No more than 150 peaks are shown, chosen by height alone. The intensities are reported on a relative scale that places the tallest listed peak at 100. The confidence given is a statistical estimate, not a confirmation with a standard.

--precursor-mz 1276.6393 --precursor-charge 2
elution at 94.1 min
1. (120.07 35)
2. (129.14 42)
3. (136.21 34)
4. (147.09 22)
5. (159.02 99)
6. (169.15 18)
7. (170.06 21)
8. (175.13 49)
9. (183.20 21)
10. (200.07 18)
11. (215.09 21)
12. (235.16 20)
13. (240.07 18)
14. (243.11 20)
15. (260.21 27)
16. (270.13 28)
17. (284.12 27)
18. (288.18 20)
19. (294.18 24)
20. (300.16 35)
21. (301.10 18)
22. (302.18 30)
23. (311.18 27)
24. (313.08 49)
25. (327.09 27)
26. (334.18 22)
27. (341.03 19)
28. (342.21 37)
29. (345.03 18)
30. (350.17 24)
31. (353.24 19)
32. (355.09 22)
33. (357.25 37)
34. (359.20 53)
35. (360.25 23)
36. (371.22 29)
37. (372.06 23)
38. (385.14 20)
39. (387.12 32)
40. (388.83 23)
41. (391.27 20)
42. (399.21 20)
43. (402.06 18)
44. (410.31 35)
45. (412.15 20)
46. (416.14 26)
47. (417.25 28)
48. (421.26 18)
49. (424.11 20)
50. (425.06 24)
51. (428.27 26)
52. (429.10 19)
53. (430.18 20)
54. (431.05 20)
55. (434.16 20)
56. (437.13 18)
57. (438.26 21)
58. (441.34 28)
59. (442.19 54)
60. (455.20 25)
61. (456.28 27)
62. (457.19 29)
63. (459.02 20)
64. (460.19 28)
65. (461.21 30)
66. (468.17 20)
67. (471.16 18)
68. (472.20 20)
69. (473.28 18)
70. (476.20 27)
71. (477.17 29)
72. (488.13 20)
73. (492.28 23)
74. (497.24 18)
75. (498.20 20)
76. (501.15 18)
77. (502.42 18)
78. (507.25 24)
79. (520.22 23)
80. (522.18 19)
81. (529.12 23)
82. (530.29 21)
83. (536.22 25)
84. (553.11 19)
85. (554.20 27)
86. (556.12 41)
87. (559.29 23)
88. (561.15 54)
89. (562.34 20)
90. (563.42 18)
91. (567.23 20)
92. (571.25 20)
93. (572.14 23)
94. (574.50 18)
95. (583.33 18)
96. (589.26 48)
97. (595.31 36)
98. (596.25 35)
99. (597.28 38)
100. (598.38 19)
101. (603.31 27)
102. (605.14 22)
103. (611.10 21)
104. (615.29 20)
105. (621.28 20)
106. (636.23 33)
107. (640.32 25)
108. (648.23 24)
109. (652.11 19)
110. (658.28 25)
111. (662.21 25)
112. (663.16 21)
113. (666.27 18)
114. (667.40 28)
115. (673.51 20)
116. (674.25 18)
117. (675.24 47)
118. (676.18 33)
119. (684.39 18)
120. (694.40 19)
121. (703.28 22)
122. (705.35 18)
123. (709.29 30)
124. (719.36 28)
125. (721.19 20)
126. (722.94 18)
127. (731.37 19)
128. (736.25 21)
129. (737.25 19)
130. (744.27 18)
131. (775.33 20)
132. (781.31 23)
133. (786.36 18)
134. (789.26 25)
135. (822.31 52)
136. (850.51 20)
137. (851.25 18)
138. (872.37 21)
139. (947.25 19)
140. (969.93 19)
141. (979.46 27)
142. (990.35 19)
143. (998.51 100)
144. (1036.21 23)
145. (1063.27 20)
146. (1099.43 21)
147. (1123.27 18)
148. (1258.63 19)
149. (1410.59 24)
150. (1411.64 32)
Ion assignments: [(129.14, "y1-H2O"), (147.09, "y1"), (235.16, "b2"), (294.18, "a3"), (476.20, "y4"), (507.25, "b5"), (589.26, "y5"), (636.23, "b6"), (703.28, "y6"), (731.37, "b7-H2O"), (979.46, "y8")]
Candidate: FSSQGEIVLALQDQGFENINQSK (fairly confident)
Formula: C111H174N30O39 | Calculated monoisotopic mass: 2551.2554 Da | Precursor mass error: +3.4 ppm | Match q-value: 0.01

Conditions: Sample source (organism): Salmonella phage SPN3US. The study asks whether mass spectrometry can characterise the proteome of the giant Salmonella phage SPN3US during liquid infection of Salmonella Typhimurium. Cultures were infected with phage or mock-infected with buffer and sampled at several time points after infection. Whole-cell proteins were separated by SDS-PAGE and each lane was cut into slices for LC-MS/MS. The sample: material: cells; medium: M9CA medium with glucose. Proteins were cut into peptides with trypsin. Instrument = Orbitrap Fusion Lumos. Expect fragment mass errors of up to 0.5 m/z.